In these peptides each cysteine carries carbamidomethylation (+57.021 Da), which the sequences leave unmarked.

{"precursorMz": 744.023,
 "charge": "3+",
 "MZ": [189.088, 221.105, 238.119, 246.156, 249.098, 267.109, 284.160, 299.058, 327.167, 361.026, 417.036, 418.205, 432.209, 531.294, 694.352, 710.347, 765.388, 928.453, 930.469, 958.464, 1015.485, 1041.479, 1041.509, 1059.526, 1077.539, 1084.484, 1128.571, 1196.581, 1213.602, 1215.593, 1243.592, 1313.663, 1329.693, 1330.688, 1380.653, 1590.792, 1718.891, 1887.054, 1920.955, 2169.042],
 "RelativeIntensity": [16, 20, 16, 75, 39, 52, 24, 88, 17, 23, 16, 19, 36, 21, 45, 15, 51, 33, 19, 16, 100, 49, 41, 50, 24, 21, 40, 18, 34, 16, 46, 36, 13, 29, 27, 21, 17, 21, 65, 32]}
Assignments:
246.16: y2 +AR
418.21: y4 +GD
531.29: y5 +L
694.35: y6 +Y
765.39: y7 +A
928.45: y8 +Y
1015.49: y9 +S
1128.57: y10 +I
1243.59: y11 +D
1380.65: y12 +H
1590.79: y14 +PL
267.11: b2 +EH
249.10: b2-H2O
1084.48: b9-H2O
ID: EHSDK[+43.0058]PLHDISYAYLGDAR (moderate)
Precursor neutral mass: 2229.047 Da

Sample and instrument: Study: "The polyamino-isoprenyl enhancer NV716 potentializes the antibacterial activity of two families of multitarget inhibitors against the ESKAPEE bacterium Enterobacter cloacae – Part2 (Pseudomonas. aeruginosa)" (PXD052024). Sampled organism(s): Pseudomonas aeruginosa BWHPSA046. Conditions of this sample: strain: PAO1; material: total cell lysate; extract: streptavidin enrichment of desthiobiotin-clicked proteins. The sample was digested using trypsin. Mass spectrometer: Q Exactive Plus. Note that fragments of known charge are reported as if singly charged.